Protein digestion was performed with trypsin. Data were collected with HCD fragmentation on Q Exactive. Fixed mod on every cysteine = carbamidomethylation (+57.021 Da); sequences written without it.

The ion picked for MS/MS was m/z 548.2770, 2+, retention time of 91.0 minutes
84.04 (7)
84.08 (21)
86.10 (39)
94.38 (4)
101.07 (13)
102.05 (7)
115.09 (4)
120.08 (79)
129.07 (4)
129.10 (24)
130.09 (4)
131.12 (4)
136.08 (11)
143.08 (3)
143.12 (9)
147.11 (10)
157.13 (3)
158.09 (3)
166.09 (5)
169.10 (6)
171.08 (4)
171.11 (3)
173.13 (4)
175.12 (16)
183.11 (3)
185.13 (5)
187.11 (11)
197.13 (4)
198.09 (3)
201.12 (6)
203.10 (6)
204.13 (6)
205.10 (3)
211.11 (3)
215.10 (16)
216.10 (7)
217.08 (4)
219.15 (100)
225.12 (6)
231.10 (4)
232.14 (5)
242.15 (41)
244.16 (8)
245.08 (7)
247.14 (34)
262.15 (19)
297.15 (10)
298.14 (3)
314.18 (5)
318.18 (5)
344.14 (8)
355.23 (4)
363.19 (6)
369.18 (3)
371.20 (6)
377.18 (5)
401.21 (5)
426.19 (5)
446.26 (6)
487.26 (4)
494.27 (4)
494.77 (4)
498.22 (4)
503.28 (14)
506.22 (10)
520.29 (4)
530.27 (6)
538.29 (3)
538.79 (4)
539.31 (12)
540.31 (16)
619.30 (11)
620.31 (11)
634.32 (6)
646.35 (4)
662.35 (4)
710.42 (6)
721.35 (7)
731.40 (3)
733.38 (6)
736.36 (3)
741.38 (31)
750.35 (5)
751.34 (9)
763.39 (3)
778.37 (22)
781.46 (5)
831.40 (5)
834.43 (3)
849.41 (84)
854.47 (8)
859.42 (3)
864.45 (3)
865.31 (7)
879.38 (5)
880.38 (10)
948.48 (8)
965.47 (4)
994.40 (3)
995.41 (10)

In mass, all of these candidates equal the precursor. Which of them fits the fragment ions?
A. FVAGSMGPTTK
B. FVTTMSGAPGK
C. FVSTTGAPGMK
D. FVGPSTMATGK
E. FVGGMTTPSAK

FVAGSMGPTTK, option A.

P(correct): 99%
Annotation: 219.15 [a2]; 849.41 [y9]; 120.08 [Imm-F]; 247.14 [b2]; 129.10 [y1-H2O]; 778.37 [y8]; 84.08 [Imm-K-NH3]; 503.28 [y5]; 147.11 [y1]; 948.48 [y10]; 216.10 [int AGS]; 721.35 [y7]; 634.32 [y6]; 446.26 [y4]; 831.40 [y9-H2O]; 318.18 [b3]; 130.09 [y1-NH3]; 198.09 [int AGS-H2O]
Probably co-isolated: VDEMLEDSR [z=2] - 175.12 [y1]; 215.10 [b2]; 262.15 [y2]; 344.14 [b3]; 377.18 [y3]; 506.22 [y4]; 619.30 [y5]; 879.38 [y7]